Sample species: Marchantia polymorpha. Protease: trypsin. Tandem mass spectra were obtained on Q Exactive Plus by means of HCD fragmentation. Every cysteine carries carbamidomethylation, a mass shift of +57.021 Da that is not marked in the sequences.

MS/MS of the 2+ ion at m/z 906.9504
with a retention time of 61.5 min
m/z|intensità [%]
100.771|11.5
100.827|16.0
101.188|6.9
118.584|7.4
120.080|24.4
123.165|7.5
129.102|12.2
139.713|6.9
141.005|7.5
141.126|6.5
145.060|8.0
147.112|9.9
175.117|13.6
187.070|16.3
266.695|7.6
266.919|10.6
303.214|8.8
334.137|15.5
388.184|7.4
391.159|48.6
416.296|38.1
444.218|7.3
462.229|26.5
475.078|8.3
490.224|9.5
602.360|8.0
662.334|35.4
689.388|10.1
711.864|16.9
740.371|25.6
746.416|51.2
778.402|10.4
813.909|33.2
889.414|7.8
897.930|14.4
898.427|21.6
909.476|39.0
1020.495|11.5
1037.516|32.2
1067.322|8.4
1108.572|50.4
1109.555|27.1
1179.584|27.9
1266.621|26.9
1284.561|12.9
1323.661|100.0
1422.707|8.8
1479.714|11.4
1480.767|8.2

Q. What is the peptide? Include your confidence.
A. GEFGVGSAAQYGSADLRK
Estimated probability: 99%

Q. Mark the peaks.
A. 147.112 y1, 303.214 y2, 416.296 y3, 602.360 y5, 689.388 y6, 746.416 y7, 909.476 y8, 1037.516 y9, 1108.572 y10, 1179.584 y11, 1266.621 y12, 1323.661 y13, 662.334 y13(2+), 1422.707 y14, 711.864 y14(2+), 740.371 y15(2+), 813.909 y16(2+), 187.070 b2, 334.137 b3, 391.159 b4, 490.224 b5, 129.102 y1-H2O, 1020.495 y9-NH3, 462.229 a5, 897.930 parent-H2O(2+), 898.427 parent-NH3(2+), 145.060 int(GS), 120.080 imm(F)

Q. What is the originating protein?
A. Thylakoid lumenal protein TL20.3, chloroplastic (AXG93_2556s1120, A0A176VEU9), residues 102 to 119.

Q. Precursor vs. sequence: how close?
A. The calculated m/z comes out at 906.9474, for an error of +3.3 ppm.

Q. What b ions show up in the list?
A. b2, b3, b4 and b5.